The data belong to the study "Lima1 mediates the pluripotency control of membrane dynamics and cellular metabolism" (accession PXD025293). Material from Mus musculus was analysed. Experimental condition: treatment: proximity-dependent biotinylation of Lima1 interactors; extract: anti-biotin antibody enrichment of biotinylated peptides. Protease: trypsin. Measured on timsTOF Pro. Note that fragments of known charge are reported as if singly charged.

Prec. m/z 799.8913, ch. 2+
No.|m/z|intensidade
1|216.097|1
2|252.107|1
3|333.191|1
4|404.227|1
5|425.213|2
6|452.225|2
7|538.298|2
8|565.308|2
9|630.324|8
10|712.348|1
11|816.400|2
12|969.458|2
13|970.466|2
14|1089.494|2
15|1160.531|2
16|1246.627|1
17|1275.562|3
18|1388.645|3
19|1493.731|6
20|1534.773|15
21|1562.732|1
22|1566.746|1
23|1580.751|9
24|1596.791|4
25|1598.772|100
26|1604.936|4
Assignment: HNTVLM[Oxidation]AWPEAWK
ID confidence: 90%
Modified residues: oxidation on M6; Chemical formula: C74H107N19O19S; Mass error: -1.9 ppm; Explained intensity: 69%; Bonds covered: 9 of 12; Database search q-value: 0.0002; Protein: Solute carrier family 12 member 7 (Slc12a7, Q9WVL3)
Interpreted peaks: 1598.772 p | 630.324 y5 | 970.466 b8 M+1 | 565.308 b5 | 452.225 b4 | 969.458 b8 | 816.400 y6 | 252.107 b2 | 333.191 y2 | 712.348 b6 | 1246.627 y10 | 404.227 y3